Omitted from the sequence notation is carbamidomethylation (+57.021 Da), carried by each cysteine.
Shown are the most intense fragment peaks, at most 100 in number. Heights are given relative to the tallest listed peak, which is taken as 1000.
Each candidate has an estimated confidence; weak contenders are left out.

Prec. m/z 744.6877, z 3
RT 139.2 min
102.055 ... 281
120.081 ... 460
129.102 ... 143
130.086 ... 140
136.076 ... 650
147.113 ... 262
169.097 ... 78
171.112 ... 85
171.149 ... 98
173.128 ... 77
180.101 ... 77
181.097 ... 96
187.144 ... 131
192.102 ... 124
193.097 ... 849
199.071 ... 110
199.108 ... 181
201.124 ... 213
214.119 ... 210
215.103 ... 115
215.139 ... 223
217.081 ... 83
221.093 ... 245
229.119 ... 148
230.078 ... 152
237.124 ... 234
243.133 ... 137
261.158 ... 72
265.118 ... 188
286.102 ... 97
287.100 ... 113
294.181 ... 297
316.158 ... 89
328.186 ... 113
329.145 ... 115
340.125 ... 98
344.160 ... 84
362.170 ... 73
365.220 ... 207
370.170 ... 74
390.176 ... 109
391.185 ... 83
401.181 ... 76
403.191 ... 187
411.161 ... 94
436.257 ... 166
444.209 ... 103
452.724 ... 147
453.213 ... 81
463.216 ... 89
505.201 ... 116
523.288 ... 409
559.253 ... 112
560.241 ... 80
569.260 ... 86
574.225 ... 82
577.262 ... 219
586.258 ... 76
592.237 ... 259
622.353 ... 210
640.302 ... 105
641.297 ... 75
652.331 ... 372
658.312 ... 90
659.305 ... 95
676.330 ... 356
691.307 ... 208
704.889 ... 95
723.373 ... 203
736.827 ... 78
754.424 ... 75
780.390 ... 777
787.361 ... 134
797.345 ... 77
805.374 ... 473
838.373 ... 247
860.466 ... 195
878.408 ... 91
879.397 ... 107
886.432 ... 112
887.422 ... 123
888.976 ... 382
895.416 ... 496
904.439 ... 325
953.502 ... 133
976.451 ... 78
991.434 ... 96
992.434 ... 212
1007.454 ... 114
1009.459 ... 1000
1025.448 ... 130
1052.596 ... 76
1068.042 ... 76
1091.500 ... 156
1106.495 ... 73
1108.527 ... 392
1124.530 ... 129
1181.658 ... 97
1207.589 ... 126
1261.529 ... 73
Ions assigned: 102.055 [E immonium]; 120.081 [F immonium]; 129.102 [y1-H2O]; 130.086 [y1-NH3]; 136.076 [Y immonium]; 147.113 [y1]; 171.112 [int PT-CO]; 181.097 [int PT-H2O]; 193.097 [a2]; 199.071 [int ES-H2O]; 199.108 [int PT]; 201.124 [int VE-CO]; 214.119 [int NV]; 217.081 [int ES]; 221.093 [b2]; 229.119 [int VE]; 230.078 [int ND]; 237.124 [int TY-CO]; 265.118 [int TY]; 287.100 [int NDG]; 294.181 [y2]; 328.186 [int VEV]; 329.145 [int VND]; 344.160 [int YPT-H2O]; 362.170 [int YPT]; 365.220 [y3]; 401.181 [b4-H2O]; 436.257 [y4]; 444.209 [int TNVE]; 463.216 [int PTYT]; 523.288 [y5]; 577.262 [int PTYTN]; 652.331 [y6]; 676.330 [int PTYTNV]; 723.373 [y7]; 780.390 [y8]; 797.345 [b7]; 878.408 [b8-H2O]; 879.397 [b8-NH3]; 895.416 [y9]; 992.434 [y10-NH3]; 1007.454 [b9-H2O]; 1009.459 [y10]; 1091.500 [y11-NH3]; 1108.527 [y11]; 1124.530 [b10]; 1207.589 [y12]
Rank 1: GYPTYTNVEVVNDGAESAAFK
Probability: 99%
Modifications: none
Calculated monoisotopic mass: 2231.0382 Da
Precursor mass error: +1.4 ppm
Bond coverage: 14 of 20
From protein: Villin-like protein (VILL, O15195)
Position in protein: 321-341
Observed mass: 2231.041 Da

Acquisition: The sample under study is from Homo sapiens. The protease here was trypsin. Spectra were acquired by HCD fragmentation.